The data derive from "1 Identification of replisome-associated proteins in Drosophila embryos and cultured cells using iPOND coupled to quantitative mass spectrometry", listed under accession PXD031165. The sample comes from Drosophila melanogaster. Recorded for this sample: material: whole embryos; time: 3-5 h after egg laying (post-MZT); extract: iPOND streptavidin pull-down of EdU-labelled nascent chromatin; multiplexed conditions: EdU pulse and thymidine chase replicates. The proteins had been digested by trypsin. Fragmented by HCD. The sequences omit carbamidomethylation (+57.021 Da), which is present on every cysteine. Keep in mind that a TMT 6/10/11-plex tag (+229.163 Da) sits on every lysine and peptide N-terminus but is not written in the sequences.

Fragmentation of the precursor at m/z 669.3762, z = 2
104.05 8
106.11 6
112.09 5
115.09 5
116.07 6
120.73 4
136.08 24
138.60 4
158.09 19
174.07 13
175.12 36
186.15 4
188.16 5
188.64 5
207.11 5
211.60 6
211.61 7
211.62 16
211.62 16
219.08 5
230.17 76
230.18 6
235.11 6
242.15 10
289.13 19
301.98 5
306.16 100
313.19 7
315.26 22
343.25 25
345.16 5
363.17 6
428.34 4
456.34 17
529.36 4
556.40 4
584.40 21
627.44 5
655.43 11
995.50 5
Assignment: LIQAYVDMR
Est. probability: 0.99
Next best: none in contention
Chemical formula: C57[13C]4H101N14[15N]O16S
Monoisotopic mass: 1336.7376 Da
Precursor mass error: +0.2 ppm
Matched intensity: 78%
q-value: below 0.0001
Source protein: DNA replication licensing factor MCM4 (dpa, Q26454)
Location: 712-720
Measured neutral mass: 1336.738 Da
Order not shown by the fragments: Y5-D7
Assignments: 104.05 imm. M, 112.09 imm. R-NH3, 136.08 imm. Y, 158.09 y1-NH3, 175.12 y1, 207.11 int AY-CO, 230.17 intact tag, 235.11 int AY, 242.15 int IQ, 289.13 y2-NH3, 306.16 y2, 313.19 int IQA, 315.26 a1, 343.25 b1, 363.17 int QAY, 428.34 a2, 456.34 b2, 556.40 a3, 584.40 b3, 627.44 a4, 655.43 b4, 995.50 y8